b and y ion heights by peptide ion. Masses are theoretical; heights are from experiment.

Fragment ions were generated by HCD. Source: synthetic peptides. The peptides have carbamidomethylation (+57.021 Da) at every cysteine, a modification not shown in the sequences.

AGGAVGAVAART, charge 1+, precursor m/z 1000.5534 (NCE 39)
	129.066, 735 <b2>
	186.087, 5435 <b3>
	257.124, 10000 <b4>
	276.167, 1274 <y2>
	347.204, 997 <y3>
	356.193, 3718 <b5>
	413.214, 6211 <b6>
	418.241, 1323 <y4>
	484.251, 8672 <b7>
	517.309, 817 <y5>
	583.320, 2170 <b8>
	588.346, 570 <y6>
	645.368, 936 <y7>
	654.357, 1162 <b9>
	725.394, 336 <b10>
	744.436, 450 <y8>
	815.473, 323 <y9>
	881.495, 1970 <b11>

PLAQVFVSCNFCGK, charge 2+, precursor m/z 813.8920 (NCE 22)
	147.113, 219 <y1>
	204.134, 1576 <y2>
	211.144, 2191 <b2>
	282.181, 2445 <b3>
	364.165, 1737 <y3>
	410.240, 4651 <b4>
	509.308, 8916 <b5>
	511.233, 676 <y4>
	625.276, 764 <y5>
	656.377, 4006 <b6>
	673.305, 511 <y11++>
	708.824, 1793 <y12++>
	755.445, 5356 <b7>
	765.366, 399 <y13++>
	785.307, 2134 <y6>
	842.477, 1182 <b8>
	872.339, 8740 <y7>
	971.407, 5015 <y8>
	1002.508, 454 <b9>
	1116.551, 222 <b10>
	1118.476, 10000 <y9>
	1217.544, 3667 <y10>
	1263.619, 716 <b11>
	1345.603, 1658 <y11>
	1416.640, 1946 <y12>
	1423.650, 491 <b12>

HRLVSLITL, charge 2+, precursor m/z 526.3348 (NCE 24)
	132.102, 744 <y1>
	233.150, 7822 <y2>
	294.167, 151 <b2>
	297.180, 65 <b5++>
	346.234, 464 <y3>
	353.722, 2097 <b6++>
	407.251, 71 <b3>
	410.264, 5840 <b7++>
	459.318, 49 <y4>
	460.787, 10000 <b8++>
	506.320, 883 <b4>
	546.350, 188 <y5>
	593.352, 248 <b5>
	706.436, 2964 <b6>
	758.502, 40 <y7>
	819.520, 6670 <b7>
	914.603, 65 <y8>
	920.568, 585 <b8>

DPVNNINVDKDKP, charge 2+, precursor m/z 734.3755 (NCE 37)
	116.071, 3418 <y1>
	213.087, 10000 <b2>
	244.166, 2520 <y2>
	312.155, 4426 <b3>
	359.193, 495 <y3>
	426.198, 1836 <b4>
	540.241, 2407 <b5>
	555.283, 774 <b10++>
	602.314, 994 <y5>
	653.325, 1221 <b6>
	676.844, 682 <b12++>
	676.862, 682 <y12++>
	815.426, 1691 <y7>
	866.437, 384 <b8>
	928.510, 1239 <y8>
	1042.553, 1936 <y9>
	1109.559, 392 <b10>
	1156.596, 1931 <y10>
	1255.664, 550 <y11>